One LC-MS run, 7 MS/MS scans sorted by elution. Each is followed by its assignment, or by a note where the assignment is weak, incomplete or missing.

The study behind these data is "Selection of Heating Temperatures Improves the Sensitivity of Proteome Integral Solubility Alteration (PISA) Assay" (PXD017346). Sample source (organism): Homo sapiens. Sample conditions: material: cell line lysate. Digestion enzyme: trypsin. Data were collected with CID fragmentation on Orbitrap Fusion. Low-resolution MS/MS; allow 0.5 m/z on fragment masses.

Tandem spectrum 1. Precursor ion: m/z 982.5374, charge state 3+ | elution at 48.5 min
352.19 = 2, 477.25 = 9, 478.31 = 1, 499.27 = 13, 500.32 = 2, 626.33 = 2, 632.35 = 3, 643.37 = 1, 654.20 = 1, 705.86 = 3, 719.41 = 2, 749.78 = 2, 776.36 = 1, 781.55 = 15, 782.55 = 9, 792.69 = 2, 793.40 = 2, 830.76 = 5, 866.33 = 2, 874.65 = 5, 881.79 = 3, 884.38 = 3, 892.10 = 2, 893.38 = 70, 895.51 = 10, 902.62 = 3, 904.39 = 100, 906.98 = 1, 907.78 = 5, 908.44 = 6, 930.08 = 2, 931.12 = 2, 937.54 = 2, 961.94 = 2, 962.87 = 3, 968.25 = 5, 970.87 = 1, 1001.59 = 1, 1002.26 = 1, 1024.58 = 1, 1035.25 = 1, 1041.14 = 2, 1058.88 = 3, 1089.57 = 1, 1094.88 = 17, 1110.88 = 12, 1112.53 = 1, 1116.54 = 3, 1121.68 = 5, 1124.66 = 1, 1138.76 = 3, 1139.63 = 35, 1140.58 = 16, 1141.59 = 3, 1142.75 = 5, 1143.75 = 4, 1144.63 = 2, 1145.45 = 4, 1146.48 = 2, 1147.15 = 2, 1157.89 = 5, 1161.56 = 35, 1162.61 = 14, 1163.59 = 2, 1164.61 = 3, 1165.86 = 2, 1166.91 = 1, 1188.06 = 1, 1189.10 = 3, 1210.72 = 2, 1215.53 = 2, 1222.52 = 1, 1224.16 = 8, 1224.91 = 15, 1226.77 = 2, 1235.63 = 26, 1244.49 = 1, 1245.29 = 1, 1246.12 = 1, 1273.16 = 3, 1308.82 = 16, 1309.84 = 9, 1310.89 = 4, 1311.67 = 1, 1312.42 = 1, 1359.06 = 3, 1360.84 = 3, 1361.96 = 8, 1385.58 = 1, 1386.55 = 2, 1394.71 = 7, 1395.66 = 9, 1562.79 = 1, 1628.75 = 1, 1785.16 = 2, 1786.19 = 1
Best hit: (tmt)-TATESFASDPILYRPVAVALDTK(tmt) + a sodium ion in place of a proton (+21.982 Da) (site open)
Estimated confidence: 90%
Fragment annotation: y2 = 477.25, y2 iso1 = 478.31, b4 = 632.35, y14^2 = 893.38, b14^2 = 902.62, y15^2 = 961.94, y9 = 1142.75, y9 iso1 = 1143.75, y19^2 = 1157.89, b9 = 1161.56, b9 iso1 = 1162.61, b21^2 = 1235.63, y14 = 1785.16, y14 iso1 = 1786.19

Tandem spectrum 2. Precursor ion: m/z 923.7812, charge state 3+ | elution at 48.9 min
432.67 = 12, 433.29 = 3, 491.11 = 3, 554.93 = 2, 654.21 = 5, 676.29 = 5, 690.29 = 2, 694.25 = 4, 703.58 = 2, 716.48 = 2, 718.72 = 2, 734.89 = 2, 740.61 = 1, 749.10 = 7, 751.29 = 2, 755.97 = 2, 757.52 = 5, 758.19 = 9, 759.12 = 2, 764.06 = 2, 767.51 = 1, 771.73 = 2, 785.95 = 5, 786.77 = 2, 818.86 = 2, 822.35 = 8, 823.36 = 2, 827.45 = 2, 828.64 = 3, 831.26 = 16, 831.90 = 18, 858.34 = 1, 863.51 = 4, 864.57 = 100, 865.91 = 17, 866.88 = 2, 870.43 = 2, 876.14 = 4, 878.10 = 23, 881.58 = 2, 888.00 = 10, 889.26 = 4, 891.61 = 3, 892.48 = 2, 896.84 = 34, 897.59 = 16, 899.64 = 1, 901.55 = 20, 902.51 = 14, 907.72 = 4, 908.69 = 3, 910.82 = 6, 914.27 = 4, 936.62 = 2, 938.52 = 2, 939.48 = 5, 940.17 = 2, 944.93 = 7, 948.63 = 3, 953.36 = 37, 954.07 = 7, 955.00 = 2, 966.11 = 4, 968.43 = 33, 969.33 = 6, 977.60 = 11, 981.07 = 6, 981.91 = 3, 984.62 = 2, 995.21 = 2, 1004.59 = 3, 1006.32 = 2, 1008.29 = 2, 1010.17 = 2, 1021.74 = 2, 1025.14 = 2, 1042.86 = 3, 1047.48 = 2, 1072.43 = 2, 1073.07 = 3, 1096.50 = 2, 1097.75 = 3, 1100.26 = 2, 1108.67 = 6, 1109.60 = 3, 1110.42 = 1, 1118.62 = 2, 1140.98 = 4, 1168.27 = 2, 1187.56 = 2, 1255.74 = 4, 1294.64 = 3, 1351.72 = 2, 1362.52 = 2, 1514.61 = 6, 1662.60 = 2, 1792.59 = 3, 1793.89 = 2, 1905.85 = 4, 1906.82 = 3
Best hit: (tmt)-YQTDC(cam)APNN(deam)GYFMIPLYDK(tmt)
Estimated confidence: 85%
Other possibilities: (tmt)-YQTDC(cam)APN(deam)NGYFMIPLYDK(tmt), probability 15%
Molecular formula: C120[13C]8H187N25[15N]2O37S2
Fragment annotation under the best match: y5^2 = 432.67, y7^2 = 554.93, b10^2 = 676.29, b11^2 = 758.19, y4 = 767.51, b12-H2O^2 = 822.35, b12^2 = 831.26, y5 = 864.57, b13-H2O^2 = 888.00, b13^2 = 896.84, y13^2 = 901.55, b14^2 = 953.36, b6 = 968.43, b6 iso1 = 969.33, y6 = 977.60, y7 = 1108.67, y7 iso1 = 1109.60, y8 = 1255.74, b9 = 1294.64, b10 = 1351.72, b11 = 1514.61, b14 = 1905.85, b14 iso1 = 1906.82

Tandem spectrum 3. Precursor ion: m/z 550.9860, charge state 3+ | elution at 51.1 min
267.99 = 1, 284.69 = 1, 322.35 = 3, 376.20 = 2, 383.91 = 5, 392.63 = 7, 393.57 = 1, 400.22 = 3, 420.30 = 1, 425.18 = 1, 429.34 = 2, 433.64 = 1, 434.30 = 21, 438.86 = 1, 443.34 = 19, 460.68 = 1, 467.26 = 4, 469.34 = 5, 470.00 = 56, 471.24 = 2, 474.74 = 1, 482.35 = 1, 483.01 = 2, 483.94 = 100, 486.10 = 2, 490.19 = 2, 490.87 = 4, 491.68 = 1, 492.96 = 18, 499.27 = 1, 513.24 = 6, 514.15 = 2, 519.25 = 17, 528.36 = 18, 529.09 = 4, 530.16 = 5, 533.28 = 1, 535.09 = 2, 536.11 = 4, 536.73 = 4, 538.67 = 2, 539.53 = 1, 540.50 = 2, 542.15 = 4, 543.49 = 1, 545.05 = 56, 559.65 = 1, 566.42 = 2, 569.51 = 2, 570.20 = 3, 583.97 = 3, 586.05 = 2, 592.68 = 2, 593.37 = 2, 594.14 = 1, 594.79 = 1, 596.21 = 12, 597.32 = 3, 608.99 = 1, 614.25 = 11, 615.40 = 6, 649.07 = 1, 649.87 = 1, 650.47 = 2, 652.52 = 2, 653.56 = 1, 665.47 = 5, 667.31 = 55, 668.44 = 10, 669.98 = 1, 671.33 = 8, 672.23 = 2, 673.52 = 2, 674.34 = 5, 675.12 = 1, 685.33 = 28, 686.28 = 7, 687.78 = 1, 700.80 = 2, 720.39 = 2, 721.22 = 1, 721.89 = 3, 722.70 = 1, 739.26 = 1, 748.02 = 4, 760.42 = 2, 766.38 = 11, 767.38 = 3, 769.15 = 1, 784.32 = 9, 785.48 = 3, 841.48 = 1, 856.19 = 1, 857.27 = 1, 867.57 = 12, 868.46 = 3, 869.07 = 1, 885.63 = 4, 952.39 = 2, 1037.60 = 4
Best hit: no reliable match

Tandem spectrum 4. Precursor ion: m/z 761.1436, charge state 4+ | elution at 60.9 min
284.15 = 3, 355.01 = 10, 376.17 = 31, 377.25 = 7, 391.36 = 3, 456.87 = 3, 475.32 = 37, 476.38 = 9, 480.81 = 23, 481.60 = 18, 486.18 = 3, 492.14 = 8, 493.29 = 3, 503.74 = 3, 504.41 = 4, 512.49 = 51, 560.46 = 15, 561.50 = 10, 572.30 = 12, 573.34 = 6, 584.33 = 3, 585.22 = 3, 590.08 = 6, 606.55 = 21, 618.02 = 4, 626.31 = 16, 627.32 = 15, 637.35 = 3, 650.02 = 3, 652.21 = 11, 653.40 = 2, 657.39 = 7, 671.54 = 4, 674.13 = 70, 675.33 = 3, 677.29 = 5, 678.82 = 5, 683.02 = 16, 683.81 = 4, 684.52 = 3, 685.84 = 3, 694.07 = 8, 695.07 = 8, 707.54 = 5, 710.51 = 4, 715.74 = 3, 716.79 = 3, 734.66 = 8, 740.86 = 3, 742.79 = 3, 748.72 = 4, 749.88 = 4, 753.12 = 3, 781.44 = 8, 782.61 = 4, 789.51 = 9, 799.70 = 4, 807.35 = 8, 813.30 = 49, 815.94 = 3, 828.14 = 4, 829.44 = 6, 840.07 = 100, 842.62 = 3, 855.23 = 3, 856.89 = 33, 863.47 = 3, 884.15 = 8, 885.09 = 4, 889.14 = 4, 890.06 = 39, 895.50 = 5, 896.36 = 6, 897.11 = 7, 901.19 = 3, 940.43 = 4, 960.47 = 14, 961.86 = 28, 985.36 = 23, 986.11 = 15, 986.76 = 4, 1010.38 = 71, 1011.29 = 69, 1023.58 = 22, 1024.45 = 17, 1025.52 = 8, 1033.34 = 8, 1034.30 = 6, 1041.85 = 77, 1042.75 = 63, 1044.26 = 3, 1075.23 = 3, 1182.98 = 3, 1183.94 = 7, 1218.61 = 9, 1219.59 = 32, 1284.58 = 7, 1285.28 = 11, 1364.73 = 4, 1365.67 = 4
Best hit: (tmt)-VYC(cam)ENQPMLPIGLSDIPGEAMVK(tmt) + a sodium ion in place of a proton (+21.982 Da) (site open)
Estimated confidence: 90%
Fragment annotation: y1 = 376.17, y1 iso1 = 377.25, y2 = 475.32, y2 iso1 = 476.38, y7^2 = 480.81, b6^2 = 512.49, y3 = 606.55, b8^2 = 626.31, b3 = 652.21, b3 iso1 = 653.40, b9^2 = 683.02, y12^2 = 734.66, b4 = 781.44, b4 iso1 = 782.61, y5-NH3 = 789.51, y6 = 863.47, b5 = 895.50, y7 = 960.47, y16^2 = 961.86, b15^2 = 985.36, y17^2 = 1010.38, b6 = 1023.58, b6 iso1 = 1024.45, b16^2 = 1041.85, b20^2 = 1218.61, b9 = 1364.73

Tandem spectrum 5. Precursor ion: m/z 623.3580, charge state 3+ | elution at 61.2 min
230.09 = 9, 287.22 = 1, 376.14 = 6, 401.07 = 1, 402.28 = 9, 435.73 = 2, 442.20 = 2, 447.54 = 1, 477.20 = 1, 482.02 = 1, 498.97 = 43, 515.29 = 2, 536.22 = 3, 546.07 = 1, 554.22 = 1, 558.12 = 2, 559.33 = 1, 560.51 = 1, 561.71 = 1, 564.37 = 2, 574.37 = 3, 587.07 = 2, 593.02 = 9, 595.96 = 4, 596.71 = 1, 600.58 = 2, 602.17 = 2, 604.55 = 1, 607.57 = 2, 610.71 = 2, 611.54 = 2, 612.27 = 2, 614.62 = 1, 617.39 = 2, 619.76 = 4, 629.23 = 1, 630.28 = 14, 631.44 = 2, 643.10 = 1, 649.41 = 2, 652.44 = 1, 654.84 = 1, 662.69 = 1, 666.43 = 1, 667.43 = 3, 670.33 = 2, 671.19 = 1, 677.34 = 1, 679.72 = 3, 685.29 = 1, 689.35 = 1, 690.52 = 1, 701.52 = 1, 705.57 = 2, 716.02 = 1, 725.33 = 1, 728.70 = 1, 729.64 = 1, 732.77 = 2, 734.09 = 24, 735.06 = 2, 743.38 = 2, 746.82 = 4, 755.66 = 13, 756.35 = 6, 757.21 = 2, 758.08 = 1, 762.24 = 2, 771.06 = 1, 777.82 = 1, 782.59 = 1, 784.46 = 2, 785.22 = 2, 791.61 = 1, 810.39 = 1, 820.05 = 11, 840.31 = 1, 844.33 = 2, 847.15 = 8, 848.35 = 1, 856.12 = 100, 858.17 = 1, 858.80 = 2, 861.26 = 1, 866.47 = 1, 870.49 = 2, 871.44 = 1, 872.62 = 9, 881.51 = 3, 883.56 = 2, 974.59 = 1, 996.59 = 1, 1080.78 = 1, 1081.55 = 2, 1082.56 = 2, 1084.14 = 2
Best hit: unassigned

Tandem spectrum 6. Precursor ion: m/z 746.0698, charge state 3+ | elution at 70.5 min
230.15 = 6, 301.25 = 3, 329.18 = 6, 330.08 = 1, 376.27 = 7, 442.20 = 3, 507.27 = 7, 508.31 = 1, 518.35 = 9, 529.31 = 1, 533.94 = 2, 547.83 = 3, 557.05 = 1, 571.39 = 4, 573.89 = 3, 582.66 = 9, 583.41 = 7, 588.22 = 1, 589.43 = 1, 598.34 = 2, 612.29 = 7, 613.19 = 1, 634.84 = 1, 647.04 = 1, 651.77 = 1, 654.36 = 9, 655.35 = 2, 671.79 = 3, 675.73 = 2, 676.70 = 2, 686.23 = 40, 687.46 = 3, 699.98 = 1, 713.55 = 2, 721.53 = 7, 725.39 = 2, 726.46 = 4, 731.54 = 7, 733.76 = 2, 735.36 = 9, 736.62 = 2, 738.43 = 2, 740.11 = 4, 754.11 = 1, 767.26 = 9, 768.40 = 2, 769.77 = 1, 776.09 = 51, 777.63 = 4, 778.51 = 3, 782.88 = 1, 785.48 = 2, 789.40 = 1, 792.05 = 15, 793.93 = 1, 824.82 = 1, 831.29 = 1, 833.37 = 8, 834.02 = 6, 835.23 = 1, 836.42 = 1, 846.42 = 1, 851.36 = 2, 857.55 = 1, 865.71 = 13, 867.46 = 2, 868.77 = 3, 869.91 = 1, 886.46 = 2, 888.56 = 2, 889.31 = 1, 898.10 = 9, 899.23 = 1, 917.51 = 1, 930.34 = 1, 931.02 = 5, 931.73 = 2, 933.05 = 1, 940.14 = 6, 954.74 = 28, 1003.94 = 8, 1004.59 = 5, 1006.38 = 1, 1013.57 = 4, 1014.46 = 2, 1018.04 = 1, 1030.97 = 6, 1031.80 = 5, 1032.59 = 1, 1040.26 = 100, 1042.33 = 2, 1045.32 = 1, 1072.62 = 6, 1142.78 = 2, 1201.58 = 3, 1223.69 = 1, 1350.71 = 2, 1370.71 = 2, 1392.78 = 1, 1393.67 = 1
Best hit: (tmt)-VLEDVTGEEFVLFMK(tmt) and a sodium ion in place of a proton (+21.982 Da), position not fixed by the fragments
Estimated confidence: 90%
Fragment annotation: a1 = 301.25, b1 = 329.18, y1 = 376.27, b2 = 442.20, y2 = 507.27, y2 iso1 = 508.31, b3 = 571.39, y7-H2O^2 = 573.89, y7^2 = 582.66, b9^2 = 612.29, y3 = 654.36, y3 iso1 = 655.35, y9^2 = 675.73, b10^2 or b4 = 686.23, b11^2 = 735.36, y11^2 = 776.09, b5 = 785.48, b12^2 = 792.05, y12^2 = 833.37, b13^2 = 865.71, y13^2 = 898.10, b14^2 = 931.02, y14^2 = 954.74, y6 = 1013.57, y6 iso1 = 1014.46, b8 = 1072.62, b10 = 1370.71

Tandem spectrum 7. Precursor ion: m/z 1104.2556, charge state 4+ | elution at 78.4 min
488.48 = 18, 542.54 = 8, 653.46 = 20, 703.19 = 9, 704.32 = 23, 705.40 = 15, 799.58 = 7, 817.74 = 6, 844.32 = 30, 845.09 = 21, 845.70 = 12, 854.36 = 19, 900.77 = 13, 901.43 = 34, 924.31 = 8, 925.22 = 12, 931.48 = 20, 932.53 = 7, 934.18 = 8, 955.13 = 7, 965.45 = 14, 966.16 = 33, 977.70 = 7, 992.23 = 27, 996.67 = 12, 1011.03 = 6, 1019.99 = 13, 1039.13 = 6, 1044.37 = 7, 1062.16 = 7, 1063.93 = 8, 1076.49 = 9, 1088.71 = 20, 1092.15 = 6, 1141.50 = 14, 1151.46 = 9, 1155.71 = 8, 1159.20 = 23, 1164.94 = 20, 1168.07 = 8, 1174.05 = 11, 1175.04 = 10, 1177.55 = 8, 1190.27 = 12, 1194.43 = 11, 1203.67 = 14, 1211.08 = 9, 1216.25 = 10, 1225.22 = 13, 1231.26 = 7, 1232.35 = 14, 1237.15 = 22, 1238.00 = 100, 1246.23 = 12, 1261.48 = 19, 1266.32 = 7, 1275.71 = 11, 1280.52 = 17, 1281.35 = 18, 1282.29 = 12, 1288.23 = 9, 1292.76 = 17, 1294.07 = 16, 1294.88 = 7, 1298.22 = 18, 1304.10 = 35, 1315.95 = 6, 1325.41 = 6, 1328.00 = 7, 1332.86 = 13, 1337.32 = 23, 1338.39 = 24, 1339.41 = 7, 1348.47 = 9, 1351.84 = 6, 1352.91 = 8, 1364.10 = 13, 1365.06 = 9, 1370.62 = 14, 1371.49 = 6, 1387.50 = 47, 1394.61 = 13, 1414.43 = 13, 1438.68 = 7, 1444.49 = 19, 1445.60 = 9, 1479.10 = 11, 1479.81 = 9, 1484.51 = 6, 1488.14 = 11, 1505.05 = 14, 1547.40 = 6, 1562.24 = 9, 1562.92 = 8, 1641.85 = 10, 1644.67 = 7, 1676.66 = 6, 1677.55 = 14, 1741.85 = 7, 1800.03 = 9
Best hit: (tmt)-SRDN(deam)GPDGM(ox)EPEGVIESNWNEIVDSFDDMNLSESLLR with an M+1 precursor
Estimated confidence: 90%
Molecular formula: C182[13C]4H287N48[15N]O71S2
Fragment annotation: y4 = 488.48, b10^2 = 653.46, y6 = 704.32, y7-H2O = 799.58, y7 = 817.74, y8 = 931.48, y8 iso1 = 932.53, b16^2 = 965.45, y17^2 = 992.23, b19^2 = 1159.20, y10 = 1177.55, b20^2 = 1216.25, y11-NH3 = 1275.71, b21^2 = 1280.52, y11 = 1292.76, b22^2 = 1337.32, y23^2 = 1364.10, b24^2 = 1444.49, b25^2 = 1488.14, y14 = 1641.85, b29^2 = 1741.85